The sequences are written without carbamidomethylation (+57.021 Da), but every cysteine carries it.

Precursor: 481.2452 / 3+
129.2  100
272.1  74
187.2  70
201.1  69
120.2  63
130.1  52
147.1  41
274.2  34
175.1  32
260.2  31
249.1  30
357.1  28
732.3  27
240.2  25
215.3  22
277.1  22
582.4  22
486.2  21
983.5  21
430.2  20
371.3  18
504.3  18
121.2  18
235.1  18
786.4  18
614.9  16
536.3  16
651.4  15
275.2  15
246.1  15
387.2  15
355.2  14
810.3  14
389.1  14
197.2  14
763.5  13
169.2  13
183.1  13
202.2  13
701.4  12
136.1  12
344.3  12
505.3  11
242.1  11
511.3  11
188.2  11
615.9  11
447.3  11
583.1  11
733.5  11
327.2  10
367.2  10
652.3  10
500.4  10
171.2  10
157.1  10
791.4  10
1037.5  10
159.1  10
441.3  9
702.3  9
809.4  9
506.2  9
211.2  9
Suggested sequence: FEKVEGTDFELK
Conf.: near certain, 99%
Alternatives: -
Calculated mass: 1440.7137 Da; Intensity explained: 33%; Backbone bonds with an ion: 9 of 11; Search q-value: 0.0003; Protein match: Glutamate synthase, small subunit (MSMEG_6458, A0R683); Residues: 383-394; Species: Mycolicibacterium smegmatis; Neutral mass: 1440.714 Da; Order not shown by the fragments: F1-E2, G6-T7
Peak assignments:
  147.1 y1
  260.2 y2
  389.1 y3
  536.3 y4
  651.4 y5
  809.4 y7
  1037.5 y9
  277.1 b2
  504.3 b4
  791.4 b7
  129.2 y1-18
  242.1 y2-18
  371.3 y3-18
  486.2 b4-18
  249.1 a2
  387.2 b3-18 or b7-18(2+)
  120.2 imm(F)

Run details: The biological material was derived from Mycolicibacterium smegmatis. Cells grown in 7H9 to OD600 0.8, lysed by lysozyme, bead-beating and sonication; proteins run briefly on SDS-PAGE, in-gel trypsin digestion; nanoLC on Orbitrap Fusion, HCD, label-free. Experimental condition: material: whole cells; medium: Middlebrook 7H9; time: mid-exponential phase (OD600 0.8); genotype: wild type. Digest: trypsin. The spectra were recorded on Orbitrap Fusion. Fragment tolerance: 0.5 m/z.